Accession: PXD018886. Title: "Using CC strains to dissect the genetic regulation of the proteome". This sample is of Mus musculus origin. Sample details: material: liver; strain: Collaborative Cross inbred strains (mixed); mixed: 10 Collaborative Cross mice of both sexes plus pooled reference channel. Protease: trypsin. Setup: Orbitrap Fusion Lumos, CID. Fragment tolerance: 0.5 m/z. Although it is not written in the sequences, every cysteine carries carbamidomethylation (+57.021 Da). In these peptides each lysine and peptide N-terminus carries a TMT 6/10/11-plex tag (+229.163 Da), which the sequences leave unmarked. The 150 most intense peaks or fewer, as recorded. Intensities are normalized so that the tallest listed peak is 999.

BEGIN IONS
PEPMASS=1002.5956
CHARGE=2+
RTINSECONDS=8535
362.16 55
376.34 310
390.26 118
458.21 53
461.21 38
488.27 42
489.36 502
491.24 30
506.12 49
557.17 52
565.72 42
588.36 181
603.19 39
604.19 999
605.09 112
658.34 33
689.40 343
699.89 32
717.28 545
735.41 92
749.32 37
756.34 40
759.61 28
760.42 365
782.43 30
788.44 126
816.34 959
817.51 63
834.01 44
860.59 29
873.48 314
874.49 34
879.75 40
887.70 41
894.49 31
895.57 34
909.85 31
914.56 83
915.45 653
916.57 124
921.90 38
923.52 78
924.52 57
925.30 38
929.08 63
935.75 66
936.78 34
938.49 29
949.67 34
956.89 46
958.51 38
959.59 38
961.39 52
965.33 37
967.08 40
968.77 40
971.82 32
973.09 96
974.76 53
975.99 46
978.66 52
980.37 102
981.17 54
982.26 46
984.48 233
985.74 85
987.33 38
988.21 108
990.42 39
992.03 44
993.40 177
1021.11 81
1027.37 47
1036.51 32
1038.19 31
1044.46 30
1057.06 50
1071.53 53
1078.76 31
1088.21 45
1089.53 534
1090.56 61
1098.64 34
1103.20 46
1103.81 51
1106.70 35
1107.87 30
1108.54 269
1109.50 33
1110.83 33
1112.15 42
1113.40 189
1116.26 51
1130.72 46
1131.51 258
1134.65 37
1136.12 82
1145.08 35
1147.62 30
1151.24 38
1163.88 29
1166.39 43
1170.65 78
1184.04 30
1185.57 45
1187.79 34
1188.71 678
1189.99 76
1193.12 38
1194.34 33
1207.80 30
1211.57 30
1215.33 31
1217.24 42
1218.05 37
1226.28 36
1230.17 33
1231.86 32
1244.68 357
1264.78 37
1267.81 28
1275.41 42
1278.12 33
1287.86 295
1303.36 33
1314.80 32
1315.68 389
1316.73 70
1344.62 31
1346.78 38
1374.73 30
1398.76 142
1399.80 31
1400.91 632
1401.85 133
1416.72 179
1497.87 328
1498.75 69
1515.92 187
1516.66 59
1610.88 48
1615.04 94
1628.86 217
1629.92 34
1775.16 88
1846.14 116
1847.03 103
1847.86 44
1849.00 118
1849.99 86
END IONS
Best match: CVDLVVSELATVIK (very strong, 99%)
Modifications: only the fixed ones
Chemical formula: C84[13C]8H160N18[15N]2O26S
Monoisotopic mass: 2003.1742 Da
Mass error: +1.2 ppm
Backbone bonds with an ion: 12 of 13
Protein match: Dynamin-2 (Dnm2, G3X9G4)
Protein's organism: Mus musculus
Measured neutral mass: 2003.177 Da
Ions assigned:
376.34 y_1
489.36 y_2
588.36 y_3
689.40 y_4
760.42 y_5
873.48 y_6
1089.53 y_8
1188.71 y_9
1287.86 y_10
1400.91 y_11
1515.92 y_12
1615.04 y_13
390.26 b_1
604.19 b_3
717.28 b_4
816.34 b_5
915.45 b_6
1131.51 b_8
1244.68 b_9
1315.68 b_10
1416.72 b_11
1628.86 b_13
1170.65 y_9-H2O
984.48 b_7-H2O
1398.76 b_11-H2O
1610.88 b_13-H2O
362.16 a_1
461.21 a_2
788.44 a_5
1497.87 b_12-H2O or y_12-H2O
993.40 precursor-H2O++
605.09 b_3 13C
817.51 b_5 13C
874.49 y_6 13C
916.57 b_6 13C
1090.56 y_8 13C
1316.73 b_10 13C
1399.80 b_11-H2O 13C
1401.85 y_11 13C
1629.92 b_13 13C